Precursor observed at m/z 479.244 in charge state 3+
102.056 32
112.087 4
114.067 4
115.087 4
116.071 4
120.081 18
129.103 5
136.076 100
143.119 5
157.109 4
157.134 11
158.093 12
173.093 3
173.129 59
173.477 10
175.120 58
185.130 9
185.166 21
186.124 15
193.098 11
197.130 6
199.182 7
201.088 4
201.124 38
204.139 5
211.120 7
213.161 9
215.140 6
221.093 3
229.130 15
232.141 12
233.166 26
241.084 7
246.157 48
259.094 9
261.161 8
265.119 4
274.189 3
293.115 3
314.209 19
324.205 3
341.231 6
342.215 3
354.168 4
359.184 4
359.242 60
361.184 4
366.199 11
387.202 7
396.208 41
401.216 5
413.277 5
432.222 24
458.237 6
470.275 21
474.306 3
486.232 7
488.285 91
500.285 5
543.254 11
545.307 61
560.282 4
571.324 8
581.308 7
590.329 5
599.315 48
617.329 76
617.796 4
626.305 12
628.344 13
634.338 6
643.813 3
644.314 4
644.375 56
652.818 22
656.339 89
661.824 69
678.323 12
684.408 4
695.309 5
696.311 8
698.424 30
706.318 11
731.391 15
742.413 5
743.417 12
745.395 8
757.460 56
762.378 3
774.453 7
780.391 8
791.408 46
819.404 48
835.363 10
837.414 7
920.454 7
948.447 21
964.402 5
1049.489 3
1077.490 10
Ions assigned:
* 175.120 = y1+
* 246.157 = y2+
* 359.242 = y3+
* 488.285 = y4+
* 617.329 = y5+
* 780.391 = y6+
* 837.414 = y7+
* 626.305 = y10++
* 661.824 = y11++
* 185.130 = b2+
* 341.231 = b3+
* 470.275 = b4+
* 599.315 = b5+
* 656.339 = b6+
* 819.404 = b7+
* 948.447 = b8+
* 1077.490 = b9+
* 157.109 = y1-H2O+
* 158.093 = y1-NH3+
* 229.130 = y2-NH3+
* 342.215 = y3-NH3+
* 762.378 = y6-H2O+
* 617.796 = y10-NH3++
* 652.818 = y11-H2O++
* 324.205 = b3-NH3+
* 581.308 = b5-H2O+
* 157.134 = a2+
* 571.324 = a5+
* 628.344 = a6+
* 791.408 = a7+
* 920.454 = a8+
* 1049.489 = a9+
* 193.098 = int GY-CO
* 221.093 = int GY
* 241.084 = int EE-H2O
* 259.094 = int EE
* 265.119 = int YE-CO
* 293.115 = int YE
* 486.232 = int AREE
* 102.056 = immonium E
* 112.087 = immonium R-NH3
* 136.076 = immonium Y
Assignment: IAREEGYEEIAR
Assignment confidence: firm, 99%
PTMs: none | Theoretical neutral mass: 1434.7103 Da | Bonds covered: 11 of 11 | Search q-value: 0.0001
Likely also present: SIIVLAEGR, 2+, precursor 479.29. Ions: b2+ 201.124, y2+ 232.141, b3+ 314.209, y3+ 361.184, b4+ 413.277, y4+ 432.222, y5+ 545.307, y6+ 644.375, y7+ 757.460

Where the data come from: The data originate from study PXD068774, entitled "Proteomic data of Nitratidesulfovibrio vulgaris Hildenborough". Organism(s): Nitratidesulfovibrio vulgaris str. Hildenborough. The study examines how the sulfonamide antibiotic sulfamethoxazole (SMX) affects the physiology and proteome of the sulfate-reducing bacterium Nitratidesulfovibrio vulgaris Hildenborough, which transforms SMX anaerobically. Triplicate cultures grown on hydrogen plus acetate with sulfate, with or without 100 µM SMX, and SMX cultures grown with lactate and sulfate were harvested in stationary phase for label-free shotgun proteomics. Sample details: strain: Hildenborough DSM 644; material: whole cell pellet; treatment: no sulfamethoxazole; dose: 0 µM; medium: hydrogen, acetate, sulfate; time: day 31, late stationary phase; extract: tryptic digest of crude extract. The sample was digested using trypsin. Acquired on Orbitrap Fusion with HCD.